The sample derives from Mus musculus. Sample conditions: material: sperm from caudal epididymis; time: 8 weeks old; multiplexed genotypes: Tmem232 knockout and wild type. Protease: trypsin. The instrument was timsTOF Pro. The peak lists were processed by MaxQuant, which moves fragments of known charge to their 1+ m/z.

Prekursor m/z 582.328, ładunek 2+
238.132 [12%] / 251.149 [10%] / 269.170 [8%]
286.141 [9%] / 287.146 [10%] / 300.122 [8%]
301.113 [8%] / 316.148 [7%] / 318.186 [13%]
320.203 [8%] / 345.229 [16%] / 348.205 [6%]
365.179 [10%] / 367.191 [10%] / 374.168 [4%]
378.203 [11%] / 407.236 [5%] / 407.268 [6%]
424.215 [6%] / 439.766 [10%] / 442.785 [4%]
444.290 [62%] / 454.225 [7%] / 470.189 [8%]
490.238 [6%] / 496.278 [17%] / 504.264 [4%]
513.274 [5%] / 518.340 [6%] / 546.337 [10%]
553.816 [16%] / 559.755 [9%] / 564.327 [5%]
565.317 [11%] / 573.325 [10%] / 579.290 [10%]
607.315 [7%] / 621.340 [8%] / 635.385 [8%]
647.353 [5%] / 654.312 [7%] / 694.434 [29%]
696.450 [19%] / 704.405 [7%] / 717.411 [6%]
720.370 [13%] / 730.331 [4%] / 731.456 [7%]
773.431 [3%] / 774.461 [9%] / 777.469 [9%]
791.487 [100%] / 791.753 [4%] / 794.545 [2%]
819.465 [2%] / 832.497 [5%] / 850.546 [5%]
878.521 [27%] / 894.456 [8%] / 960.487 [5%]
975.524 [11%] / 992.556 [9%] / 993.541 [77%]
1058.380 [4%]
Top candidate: GLDSPLHVVAR (prob. 0.99)
Mods: none | Elemental formula: C51H86N16O15 | Calculated mass: 1162.6459 Da | Cleavages seen: 7 of 10 | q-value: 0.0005 | Source protein: Ankyrin repeat and SOCS box protein 9 (Asb9, Q91ZT8) | Species: Mus musculus | Residues the ladder does not order: L6-H7, V9-R11
Assignments:
251.149	internal-LH
286.141	b3+
316.148	internal-LDS
345.229	y3+
348.205	internal-PLH
439.766	y8++
444.290	y4+
546.337	internal-PLHVV
553.816	y10++
564.327	y5-NH3+
573.325	precursor-H2O++
694.434	y6+
720.370	b7+
774.461	y7-NH3+
791.487	y7+
878.521	y8+
975.524	y9-H2O+
993.541	y9+